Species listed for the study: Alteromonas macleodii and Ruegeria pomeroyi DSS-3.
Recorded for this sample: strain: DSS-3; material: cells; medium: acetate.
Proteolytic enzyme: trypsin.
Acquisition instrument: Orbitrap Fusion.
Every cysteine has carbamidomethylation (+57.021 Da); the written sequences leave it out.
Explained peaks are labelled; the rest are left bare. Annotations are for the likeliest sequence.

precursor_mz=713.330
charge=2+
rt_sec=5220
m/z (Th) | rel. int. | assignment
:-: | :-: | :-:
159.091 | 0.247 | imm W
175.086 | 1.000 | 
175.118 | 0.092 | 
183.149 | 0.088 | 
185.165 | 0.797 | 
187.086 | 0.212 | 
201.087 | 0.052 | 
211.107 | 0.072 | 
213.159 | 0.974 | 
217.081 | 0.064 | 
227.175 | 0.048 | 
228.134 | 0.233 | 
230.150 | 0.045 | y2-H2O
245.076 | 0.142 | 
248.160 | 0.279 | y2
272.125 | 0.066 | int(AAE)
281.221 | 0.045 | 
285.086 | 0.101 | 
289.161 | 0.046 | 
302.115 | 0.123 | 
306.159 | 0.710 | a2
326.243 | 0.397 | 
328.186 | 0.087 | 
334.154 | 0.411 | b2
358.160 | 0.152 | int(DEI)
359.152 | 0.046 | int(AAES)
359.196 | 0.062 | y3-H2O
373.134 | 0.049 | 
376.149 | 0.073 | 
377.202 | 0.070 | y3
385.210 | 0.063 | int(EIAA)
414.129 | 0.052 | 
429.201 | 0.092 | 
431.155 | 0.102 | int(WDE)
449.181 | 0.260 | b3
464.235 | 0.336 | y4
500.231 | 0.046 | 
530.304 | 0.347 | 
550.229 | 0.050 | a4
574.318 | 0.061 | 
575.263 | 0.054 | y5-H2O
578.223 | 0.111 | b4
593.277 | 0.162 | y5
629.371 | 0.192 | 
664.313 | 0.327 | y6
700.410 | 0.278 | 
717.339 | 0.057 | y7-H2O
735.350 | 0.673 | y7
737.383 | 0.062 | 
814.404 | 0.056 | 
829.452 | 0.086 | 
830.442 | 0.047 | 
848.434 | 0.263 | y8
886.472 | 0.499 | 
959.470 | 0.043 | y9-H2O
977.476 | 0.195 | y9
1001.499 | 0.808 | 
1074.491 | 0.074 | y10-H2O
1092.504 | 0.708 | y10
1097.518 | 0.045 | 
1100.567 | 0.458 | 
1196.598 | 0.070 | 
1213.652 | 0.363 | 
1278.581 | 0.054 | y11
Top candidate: FWDEIAAESETK
ID confidence: 0.99
Also possible: n/a
Modifications: none
Chemical formula: C64H92N14O23
Matched intensity: 41%
Cleavages seen: 10 of 11
From protein: Bacterial extracellular solute-binding protein, family 7 (SPO2606, Q5LQ89)
Measured neutral mass: 1424.645 Da
Probably mixed in: VILVDGEAVGAINR, 2+, precursor 713.41. Ions: 175.118 = y1; 213.159 = b2; 289.161 = y2; 326.243 = b3; 530.304 = y5; 629.371 = y6; 700.410 = y7; 829.452 = y8; 886.472 = y9; 1001.499 = y10; 1100.567 = y11; 1213.652 = y12